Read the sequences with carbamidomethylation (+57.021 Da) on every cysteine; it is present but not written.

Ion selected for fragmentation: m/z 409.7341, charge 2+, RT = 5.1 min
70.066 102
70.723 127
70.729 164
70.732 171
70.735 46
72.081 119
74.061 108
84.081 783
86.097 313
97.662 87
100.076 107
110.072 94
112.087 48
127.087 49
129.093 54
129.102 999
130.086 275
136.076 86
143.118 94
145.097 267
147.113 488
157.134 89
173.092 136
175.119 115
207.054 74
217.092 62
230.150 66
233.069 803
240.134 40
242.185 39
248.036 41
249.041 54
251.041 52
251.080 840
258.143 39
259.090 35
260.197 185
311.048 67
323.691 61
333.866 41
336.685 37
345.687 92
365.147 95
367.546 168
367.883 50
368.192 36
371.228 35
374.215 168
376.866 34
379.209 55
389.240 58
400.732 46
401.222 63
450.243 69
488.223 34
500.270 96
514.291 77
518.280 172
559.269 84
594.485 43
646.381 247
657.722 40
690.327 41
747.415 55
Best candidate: ATKEQ(deam)LK, probability 99%
Elemental formula: C35H63N9O13
Precursor mass error: -1.1 ppm
Backbone bonds with an ion: 6 of 6
Precursor neutral mass: 817.454 Da
Residues the ladder does not order: none
Peak assignments: T immonium at 74.061 | K-NH3 immonium at 84.081 | L/I immonium at 86.097 | y1-H2O at 129.102 | y1-NH3 at 130.086 | a2 at 145.097 | y1 at 147.113 | b2 at 173.092 | y2-H2O at 242.185 | y2 at 260.197 | y5++ at 323.691 | b6++ at 336.685 | y3-H2O at 371.228 | y6++ at 374.215 | y3 at 389.240 | parent-H2O++ at 400.732 | parent-NH3++ at 401.222 | y4-H2O at 500.270 | y4 at 518.280 | b5 at 559.269 | y5 at 646.381 | y6 at 747.415

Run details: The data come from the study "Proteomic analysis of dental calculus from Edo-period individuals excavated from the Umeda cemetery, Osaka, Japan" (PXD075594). Sample conditions: organism: Homo sapiens; material: dental calculus (archaeological). The protein sample was treated with trypsin for digestion. Instrument = Q Exactive Plus; fragmentation = HCD.